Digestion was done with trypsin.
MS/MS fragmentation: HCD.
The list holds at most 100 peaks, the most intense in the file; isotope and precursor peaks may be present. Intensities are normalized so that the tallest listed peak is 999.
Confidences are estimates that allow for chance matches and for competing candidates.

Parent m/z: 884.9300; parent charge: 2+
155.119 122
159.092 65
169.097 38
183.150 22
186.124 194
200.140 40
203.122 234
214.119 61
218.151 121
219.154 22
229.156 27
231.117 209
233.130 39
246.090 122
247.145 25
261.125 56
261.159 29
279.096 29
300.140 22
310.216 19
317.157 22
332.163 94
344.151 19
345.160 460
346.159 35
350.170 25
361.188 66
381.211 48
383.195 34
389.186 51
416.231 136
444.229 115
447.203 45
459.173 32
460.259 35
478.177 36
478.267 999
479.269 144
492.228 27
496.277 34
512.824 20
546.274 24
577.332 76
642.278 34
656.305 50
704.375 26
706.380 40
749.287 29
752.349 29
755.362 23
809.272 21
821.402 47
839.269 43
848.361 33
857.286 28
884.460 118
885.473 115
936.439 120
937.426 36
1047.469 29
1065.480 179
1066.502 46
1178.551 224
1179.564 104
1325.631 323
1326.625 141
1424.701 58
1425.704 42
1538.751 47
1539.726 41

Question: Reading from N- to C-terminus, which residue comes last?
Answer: Lysine [K].

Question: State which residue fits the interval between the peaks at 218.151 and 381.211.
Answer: The separation is 163.060, consistent with tyrosine (Y) at residue mass 163.063.

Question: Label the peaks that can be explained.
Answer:
mz,ion
186.124,internal-NV-CO
200.140,y(2)-H2O
203.122,a(2)
214.119,internal-NV
218.151,y(2)
219.154,y(2) M+1
231.117,b(2)
233.130,internal-PY-CO
246.090,internal-MN
247.145,internal-VF
261.125,internal-PY
261.159,internal-FL
332.163,internal-PYA
345.160,b(3)
361.188,internal-NVF
381.211,y(3)
416.231,a(4)
444.229,b(4)
459.173,internal-DDEV
460.259,y(4)-H2O
478.267,y(4)
479.269,y(4) M+1
492.228,internal-MNVF
577.332,y(5)
704.375,b(6)
706.380,y(6)
821.402,y(7)
936.439,y(8)
1047.469,y(9)-H2O
1065.480,y(9)
1178.551,y(10)
1179.564,y(10) M+1
1325.631,y(11)
1326.625,y(11) M+1
1424.701,y(12)
1425.704,y(12) M+1
1538.751,y(13)

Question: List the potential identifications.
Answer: VMNVFLEDDEVPYAK
Confidence: very strong

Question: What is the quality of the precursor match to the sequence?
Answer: Using the theoretical m/z of 884.9267, one obtains an error of +3.7 ppm.

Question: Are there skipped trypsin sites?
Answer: No site was missed.

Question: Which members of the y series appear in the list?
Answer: y2, y3, y4, y5, y6, y7, y8, y9, y10, y11, y12 and y13.

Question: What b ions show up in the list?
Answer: b2, b3, b4 and b6.